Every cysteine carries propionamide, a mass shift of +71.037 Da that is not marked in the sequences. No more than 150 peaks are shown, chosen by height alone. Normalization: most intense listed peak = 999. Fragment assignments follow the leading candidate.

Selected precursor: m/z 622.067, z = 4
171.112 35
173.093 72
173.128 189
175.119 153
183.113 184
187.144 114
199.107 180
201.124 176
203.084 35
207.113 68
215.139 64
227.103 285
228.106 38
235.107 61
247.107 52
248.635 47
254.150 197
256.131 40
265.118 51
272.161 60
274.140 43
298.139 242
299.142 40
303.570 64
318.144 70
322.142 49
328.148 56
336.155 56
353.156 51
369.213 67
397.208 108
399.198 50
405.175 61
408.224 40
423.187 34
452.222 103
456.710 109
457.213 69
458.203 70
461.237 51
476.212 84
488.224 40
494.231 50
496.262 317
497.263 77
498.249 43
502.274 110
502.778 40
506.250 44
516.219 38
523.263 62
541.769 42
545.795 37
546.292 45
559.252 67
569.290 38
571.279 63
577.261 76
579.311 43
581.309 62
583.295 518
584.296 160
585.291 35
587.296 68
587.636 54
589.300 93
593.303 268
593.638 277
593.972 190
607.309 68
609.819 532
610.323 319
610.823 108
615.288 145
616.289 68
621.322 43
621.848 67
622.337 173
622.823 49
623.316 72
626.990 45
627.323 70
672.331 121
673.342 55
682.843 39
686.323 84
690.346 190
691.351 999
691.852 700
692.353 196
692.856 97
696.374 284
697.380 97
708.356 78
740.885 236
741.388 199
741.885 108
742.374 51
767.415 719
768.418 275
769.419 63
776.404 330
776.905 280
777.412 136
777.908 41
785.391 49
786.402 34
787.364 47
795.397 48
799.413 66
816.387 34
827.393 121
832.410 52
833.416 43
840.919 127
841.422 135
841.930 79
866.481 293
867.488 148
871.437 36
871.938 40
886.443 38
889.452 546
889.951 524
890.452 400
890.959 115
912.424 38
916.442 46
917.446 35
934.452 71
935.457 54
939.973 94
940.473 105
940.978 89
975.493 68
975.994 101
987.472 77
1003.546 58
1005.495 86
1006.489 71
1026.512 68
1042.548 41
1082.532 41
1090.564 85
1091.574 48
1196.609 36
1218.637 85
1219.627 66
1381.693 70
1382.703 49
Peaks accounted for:
| m/z | ion |
|---|---|
| 175.119 | y1+ +R |
| 496.262 | y4+ +PSH |
| 248.635 | y4++ |
| 583.295 | y5+ +S |
| 696.374 | y6+ +I |
| 767.415 | y7+ +A |
| 866.481 | y8+ +V |
| 1003.546 | y9+ +H |
| 502.274 | y9++ |
| 1090.564 | y10+ +S |
| 545.795 | y10++ |
| 581.309 | y11++ +A |
| 1218.637 | y12+ +G |
| 609.819 | y12++ |
| 1381.693 | y13+ +Y |
| 691.351 | y13++ |
| 461.237 | y13+++ |
| 740.885 | y14++ +V |
| 776.404 | y15++ +A |
| 840.919 | y16++ +E |
| 889.452 | y17++ +P |
| 593.303 | y17+++ |
| 939.973 | y18++ +T |
| 626.990 | y18+++ |
| 975.493 | y19++ +A |
| 201.124 | b2+ +LS |
| 272.161 | b3+ +A |
| 607.309 | b6+ +YTA |
| 708.356 | b7+ +T |
| 934.452 | b9+ +PE |
| 1005.495 | b10+ +A |
| 682.843 | y13-NH3++ |
| 832.410 | y16-NH3++ |
| 183.113 | b2-H2O+ |
| 254.150 | b3-H2O+ |
| 589.300 | b6-H2O+ |
| 690.346 | b7-H2O+ |
| 916.442 | b9-H2O+ |
| 987.472 | b10-H2O+ |
| 886.443 | b18-H2O++ |
| 173.128 | a2+ |
| 579.311 | a6+ |
| 171.112 | int(AV) |
| 173.093 | int(TA) |
| 199.107 | int(TP) |
| 207.113 | int(AY-CO) |
| 227.103 | int(PE) |
| 235.107 | int(AY) |
| 247.107 | int(YT-H2O) |
| 256.131 | int(TAT-H2O) |
| 265.118 | int(YT) |
| 274.140 | int(TAT) |
| 298.139 | int(PEA) |
| 318.144 | int(AYT-H2O) |
| 322.142 | int(SAY) |
| 328.148 | int(TPE) |
| 336.155 | int(AYT) |
| 353.156 | int(GASH) |
| 369.213 | int(AISP) |
| 397.208 | int(PEAV) |
| 423.187 | int(SAYT) |
| 228.106 | int(PE) M+1 |
| 299.142 | int(PEA) M+1 |
| 497.263 | y4+ M+1 |
| 502.778 | y9++ M+1 |
| 546.292 | y10++ M+1 |
| 584.296 | y5+ M+1 |
| 593.638 | y17+++ M+1 |
| 593.972 | y17+++ M+2 |
| 610.323 | y12++ M+1 |
| 610.823 | y12++ M+2 |
| 627.323 | y18+++ M+1 |
| 691.852 | y13++ M+1 |
| 692.353 | y13++ M+2 |
| 692.856 | y13++ M+3 |
| 697.380 | y6+ M+1 |
| 741.388 | y14++ M+1 |
| 741.885 | y14++ M+2 |
| 768.418 | y7+ M+1 |
| 769.419 | y7+ M+2 |
| 776.905 | y15++ M+1 |
| 777.412 | y15++ M+2 |
| 777.908 | y15++ M+3 |
| 841.422 | y16++ M+1 |
| 841.930 | y16++ M+2 |
| 867.488 | y8+ M+1 |
| 889.951 | y17++ M+1 |
| 890.452 | y17++ M+2 |
| 890.959 | y17++ M+3 |
| 917.446 | b9-H2O+ M+1 |
| 935.457 | b9+ M+1 |
| 940.473 | y18++ M+1 |
| 940.978 | y18++ M+2 |
| 975.994 | y19++ M+1 |
| 1091.574 | y10+ M+1 |
| 1382.703 | y13+ M+1 |
Proposed sequence: LSAYTATPEAVYGASHVAISPSHR
Estimated confidence: 0.99
Close rivals: none close
Modified residues: none; Formula: C110H169N31O35; Intensity explained: 81%; Bond coverage: 19 of 23; Protein: leucine--tRNA ligase (LARS2, E1B768); Residues: 296-319; Protein's organism: Bos taurus; Neutral mass: 2484.239 Da

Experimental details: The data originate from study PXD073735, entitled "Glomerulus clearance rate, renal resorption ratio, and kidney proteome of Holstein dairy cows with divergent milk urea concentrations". The sample material stems from Bos taurus. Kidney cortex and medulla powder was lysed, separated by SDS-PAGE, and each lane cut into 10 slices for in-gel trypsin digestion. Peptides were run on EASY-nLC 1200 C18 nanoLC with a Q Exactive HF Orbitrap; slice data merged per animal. Conditions of this sample: strain: German Holstein; material: kidney cortex and medulla; medium: total mixed ration, 15% crude protein. The enzyme used for digestion was trypsin. Acquired on Q Exactive HF.